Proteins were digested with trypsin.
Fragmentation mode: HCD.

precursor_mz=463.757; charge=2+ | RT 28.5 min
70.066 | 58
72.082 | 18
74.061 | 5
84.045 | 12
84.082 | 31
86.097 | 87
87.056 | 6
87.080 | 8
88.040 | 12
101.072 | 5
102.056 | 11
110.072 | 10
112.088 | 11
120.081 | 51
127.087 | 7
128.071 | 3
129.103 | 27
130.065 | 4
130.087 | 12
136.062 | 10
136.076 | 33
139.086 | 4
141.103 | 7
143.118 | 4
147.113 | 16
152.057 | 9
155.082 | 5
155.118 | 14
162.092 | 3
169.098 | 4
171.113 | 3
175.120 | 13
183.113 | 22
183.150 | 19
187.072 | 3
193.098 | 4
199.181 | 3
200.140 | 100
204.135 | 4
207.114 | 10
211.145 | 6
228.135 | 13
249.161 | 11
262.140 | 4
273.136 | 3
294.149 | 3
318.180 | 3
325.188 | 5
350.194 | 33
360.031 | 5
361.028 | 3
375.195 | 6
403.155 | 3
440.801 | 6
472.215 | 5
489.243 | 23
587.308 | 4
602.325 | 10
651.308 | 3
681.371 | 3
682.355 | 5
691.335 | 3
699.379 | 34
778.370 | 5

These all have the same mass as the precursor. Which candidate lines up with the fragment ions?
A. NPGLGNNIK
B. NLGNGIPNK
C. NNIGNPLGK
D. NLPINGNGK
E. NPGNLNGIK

Answer D: NLPINGNGK. How many b and y ions match? 1 for A, 4 for B, 2 for C, 10 for D and 1 for E.

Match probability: 99%
Fragment ions: 147.11 (y1) | 204.14 (y2) | 318.18 (y3) | 375.20 (y4) | 489.24 (y5) | 602.33 (y6) | 699.38 (y7) | 350.19 (y7++) | 228.14 (b2) | 325.19 (b3) | 129.10 (y1-H2O) | 130.09 (y1-NH3) | 472.22 (y5-NH3) | 682.36 (y7-NH3) | 87.06 (a1) | 200.14 (a2) | 183.15 (internal LP-CO) | 211.15 (internal LP) | 70.07 (imm. P) | 84.08 (imm. K-NH3) | 86.10 (imm. L/I)